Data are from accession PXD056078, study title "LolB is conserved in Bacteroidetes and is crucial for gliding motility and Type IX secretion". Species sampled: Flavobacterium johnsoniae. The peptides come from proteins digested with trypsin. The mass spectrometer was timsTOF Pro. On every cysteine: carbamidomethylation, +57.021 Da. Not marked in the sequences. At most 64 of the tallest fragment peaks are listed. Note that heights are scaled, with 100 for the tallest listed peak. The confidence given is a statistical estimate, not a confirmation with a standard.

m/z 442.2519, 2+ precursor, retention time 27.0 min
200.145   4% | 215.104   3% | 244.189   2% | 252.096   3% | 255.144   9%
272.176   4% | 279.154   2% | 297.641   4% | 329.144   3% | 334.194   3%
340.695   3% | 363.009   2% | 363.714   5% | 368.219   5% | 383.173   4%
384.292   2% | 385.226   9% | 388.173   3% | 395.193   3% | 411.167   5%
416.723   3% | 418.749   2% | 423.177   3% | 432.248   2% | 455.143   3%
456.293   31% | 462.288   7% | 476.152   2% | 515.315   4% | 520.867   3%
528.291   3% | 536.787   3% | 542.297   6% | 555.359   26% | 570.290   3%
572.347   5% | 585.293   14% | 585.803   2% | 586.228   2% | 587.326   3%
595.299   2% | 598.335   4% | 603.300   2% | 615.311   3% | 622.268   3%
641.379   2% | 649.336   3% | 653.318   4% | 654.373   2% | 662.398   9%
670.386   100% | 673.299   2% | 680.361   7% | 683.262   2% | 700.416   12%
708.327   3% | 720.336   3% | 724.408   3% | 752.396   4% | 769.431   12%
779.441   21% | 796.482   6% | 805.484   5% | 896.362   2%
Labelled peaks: 670.39 y6, 456.29 y4, 555.36 y5, 385.23 y7^2, 255.14 y2-NH3, 272.18 y2, 215.10 int. VD, 329.14 b3, 595.30 b6-NH3
Sequence: NVDVAIPR
Match probability: 99%
Chemical formula: C38H66N12O12 | Precursor error: -3.5 ppm | Intensity explained: 44% | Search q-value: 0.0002 | Observed mass: 882.489 Da | Order taken from the database: A5-I6, P7-R8